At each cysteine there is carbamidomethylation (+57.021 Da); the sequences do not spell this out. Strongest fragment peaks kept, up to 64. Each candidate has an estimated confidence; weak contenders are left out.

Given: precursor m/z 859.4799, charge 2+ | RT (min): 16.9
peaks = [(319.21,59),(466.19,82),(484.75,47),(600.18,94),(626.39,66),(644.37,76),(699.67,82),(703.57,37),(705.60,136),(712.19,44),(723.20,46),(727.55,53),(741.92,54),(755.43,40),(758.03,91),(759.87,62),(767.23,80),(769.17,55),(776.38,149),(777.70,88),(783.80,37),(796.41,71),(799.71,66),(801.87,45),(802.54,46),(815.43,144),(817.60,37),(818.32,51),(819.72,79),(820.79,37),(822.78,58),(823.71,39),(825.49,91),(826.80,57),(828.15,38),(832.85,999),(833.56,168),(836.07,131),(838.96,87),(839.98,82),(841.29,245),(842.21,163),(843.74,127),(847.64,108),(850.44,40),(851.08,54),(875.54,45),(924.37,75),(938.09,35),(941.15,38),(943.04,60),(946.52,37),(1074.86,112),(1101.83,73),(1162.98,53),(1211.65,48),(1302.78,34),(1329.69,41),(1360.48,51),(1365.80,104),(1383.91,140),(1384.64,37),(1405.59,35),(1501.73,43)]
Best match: TVLVACGAAVATSTVVAK (probable, 90%)
Modified residues: only the fixed ones
Formula: C74H132N20O24S
Calculated mass: 1716.9444 Da
Matched intensity: 17%
Bonds covered: 5 of 17
Labelled peaks:
626.39 → b6-H2O
644.37 → b6
705.60 → y7
776.38 → y8
825.49 → b9-H2O
843.74 → b9
875.54 → y9
1074.86 → y12
1302.78 → b14
1383.91 → b15-H2O

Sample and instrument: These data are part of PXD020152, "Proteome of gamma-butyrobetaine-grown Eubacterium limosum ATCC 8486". Organism: Eubacterium limosum. Cells lysed (RIPA, urea/thiourea), TCA precipitated, reduced, alkylated, trypsin digested; online 2D LC (high-pH C18 in 8 fractions, then low-pH C18) on Orbitrap Fusion, data-dependent MS/MS. The peptides result from digestion with trypsin. Spectra from Orbitrap Fusion. Fragment m/z values are accurate only to about 0.5.